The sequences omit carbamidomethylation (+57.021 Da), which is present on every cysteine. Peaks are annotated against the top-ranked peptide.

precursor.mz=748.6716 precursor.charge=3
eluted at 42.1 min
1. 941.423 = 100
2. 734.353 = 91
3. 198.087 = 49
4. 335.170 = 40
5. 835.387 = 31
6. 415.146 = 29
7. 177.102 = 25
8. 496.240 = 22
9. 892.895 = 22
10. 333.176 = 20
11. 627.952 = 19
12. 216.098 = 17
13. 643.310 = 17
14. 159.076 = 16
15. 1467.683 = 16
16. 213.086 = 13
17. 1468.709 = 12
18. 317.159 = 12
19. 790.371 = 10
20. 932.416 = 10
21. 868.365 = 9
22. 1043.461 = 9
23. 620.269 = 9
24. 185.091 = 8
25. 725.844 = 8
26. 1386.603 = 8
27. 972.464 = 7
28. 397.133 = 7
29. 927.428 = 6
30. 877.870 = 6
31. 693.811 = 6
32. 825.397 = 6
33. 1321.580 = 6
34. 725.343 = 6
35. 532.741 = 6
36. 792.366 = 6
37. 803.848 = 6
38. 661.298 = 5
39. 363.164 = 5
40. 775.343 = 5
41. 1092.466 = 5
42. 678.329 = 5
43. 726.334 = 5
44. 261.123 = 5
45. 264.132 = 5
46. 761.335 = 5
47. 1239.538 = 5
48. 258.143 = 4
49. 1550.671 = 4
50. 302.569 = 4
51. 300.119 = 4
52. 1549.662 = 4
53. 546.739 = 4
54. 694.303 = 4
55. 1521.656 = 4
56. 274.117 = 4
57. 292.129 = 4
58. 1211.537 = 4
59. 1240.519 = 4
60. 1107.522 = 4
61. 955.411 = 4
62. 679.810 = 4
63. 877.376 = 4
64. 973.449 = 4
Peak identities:
333.176	y(3)+ +GEK
496.240	y(4)+ +Y
643.310	y(5)+ +F
790.371	y(6)+ +F
927.428	y(7)+ +H
1467.683	y(12)+
734.353	y(12)++
835.387	y(14)++ +SD
892.895	y(15)++ +D
941.423	y(16)++ +P
1043.461	y(18)++ +GF
159.076	b(2)+ +AS
216.098	b(3)+ +G
363.164	b(4)+ +F
258.143	y(2)-H2O+
725.343	y(12)-H2O++
725.844	y(12)-NH3++
932.416	y(16)-H2O++
198.087	b(3)-H2O+
335.170	a(4)+
185.091	PD-CO internal
213.086	PD internal
274.117	SGF-H2O internal
292.129	SGF internal
300.119	PDS internal
415.146	PDSD internal
678.329	PASREH internal
Ranked matches:
1) ASGFPDSDPASREHFFYGEK (99%)
Mods: none
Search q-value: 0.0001
Protein's organism: Aspergillus brasiliensis
Neutral mass: 2242.993 Da
Order not fixed by the main ion series: A1-S2, S7-D8, P9-E13, G18-K20

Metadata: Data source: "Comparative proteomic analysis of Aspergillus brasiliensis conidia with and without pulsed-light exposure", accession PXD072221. The analysed material came from Aspergillus brasiliensis CBS 101740. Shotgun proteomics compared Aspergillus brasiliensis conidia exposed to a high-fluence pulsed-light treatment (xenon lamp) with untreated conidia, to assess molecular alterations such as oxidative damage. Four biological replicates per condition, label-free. Experimental condition: strain: CBS 101740; material: conidia; treatment: pulsed light; dose: 1.24 J/cm2. Cleaved with trypsin. Tandem mass spectra were obtained on Q Exactive HF.